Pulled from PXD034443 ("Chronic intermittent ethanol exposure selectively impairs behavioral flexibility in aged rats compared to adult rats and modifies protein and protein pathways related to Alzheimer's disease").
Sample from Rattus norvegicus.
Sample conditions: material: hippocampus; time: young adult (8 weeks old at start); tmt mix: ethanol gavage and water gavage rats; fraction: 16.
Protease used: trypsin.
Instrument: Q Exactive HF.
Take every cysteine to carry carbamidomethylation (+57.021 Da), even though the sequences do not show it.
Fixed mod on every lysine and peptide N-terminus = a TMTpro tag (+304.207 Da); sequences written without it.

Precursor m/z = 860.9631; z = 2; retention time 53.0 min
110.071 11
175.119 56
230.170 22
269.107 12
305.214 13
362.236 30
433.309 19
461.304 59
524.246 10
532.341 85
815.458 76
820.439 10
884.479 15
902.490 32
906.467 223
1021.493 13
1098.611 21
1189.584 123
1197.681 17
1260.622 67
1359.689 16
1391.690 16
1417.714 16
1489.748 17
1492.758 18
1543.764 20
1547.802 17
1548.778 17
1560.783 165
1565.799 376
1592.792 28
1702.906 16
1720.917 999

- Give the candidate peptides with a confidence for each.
  1. GVAPADSPVVYADR | very strong

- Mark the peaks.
  175.119: y(1)+
305.214: cleaved tag
362.236: b(1)+
433.309: a(2)+
461.304: b(2)+
524.246: y(4)+
532.341: b(3)+
815.458: b(6)+
884.479: b(7)-H2O+
902.490: b(7)+
906.467: y(8)+
1021.493: y(9)+
1098.611: b(9)+
1189.584: y(11)+
1197.681: b(10)+
1260.622: y(12)+
1359.689: y(13)+
1720.917: precursor+

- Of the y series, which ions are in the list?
  y1, y4, y8, y9, y11, y12 and y13.

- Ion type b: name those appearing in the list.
  b1, b2, b3, b6, b7, b9 and b10.

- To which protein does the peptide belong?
  LIM and cysteine-rich domains protein 1 (Lmcd1, Q6AYF2), residues 248 to 261.